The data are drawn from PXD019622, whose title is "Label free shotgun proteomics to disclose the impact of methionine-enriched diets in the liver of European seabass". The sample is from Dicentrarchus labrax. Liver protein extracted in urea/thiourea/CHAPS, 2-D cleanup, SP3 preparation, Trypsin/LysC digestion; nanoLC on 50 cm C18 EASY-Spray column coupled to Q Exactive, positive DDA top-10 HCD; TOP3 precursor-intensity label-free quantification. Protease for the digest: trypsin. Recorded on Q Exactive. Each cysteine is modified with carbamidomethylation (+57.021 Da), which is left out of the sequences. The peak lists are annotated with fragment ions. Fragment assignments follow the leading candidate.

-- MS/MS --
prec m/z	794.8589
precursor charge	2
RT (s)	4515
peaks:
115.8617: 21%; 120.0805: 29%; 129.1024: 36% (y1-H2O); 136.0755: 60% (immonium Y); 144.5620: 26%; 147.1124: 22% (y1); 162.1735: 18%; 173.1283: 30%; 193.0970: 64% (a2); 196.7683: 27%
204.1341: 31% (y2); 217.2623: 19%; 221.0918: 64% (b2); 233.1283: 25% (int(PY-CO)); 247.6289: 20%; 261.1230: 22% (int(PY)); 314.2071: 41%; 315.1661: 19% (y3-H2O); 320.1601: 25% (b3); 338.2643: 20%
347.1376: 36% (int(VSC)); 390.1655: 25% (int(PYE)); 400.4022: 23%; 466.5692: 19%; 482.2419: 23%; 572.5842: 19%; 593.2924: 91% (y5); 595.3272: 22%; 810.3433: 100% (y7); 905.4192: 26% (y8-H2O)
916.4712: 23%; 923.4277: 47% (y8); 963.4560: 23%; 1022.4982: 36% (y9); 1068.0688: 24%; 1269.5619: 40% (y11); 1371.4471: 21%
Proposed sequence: GYVSCVLGCPYEGK
Probability: 99%
Elemental formula: C69H105N17O22S2
Error: -1.8 ppm
Explained intensity: 63%
Bond coverage: 8 of 13
Measured neutral mass: 1587.703 Da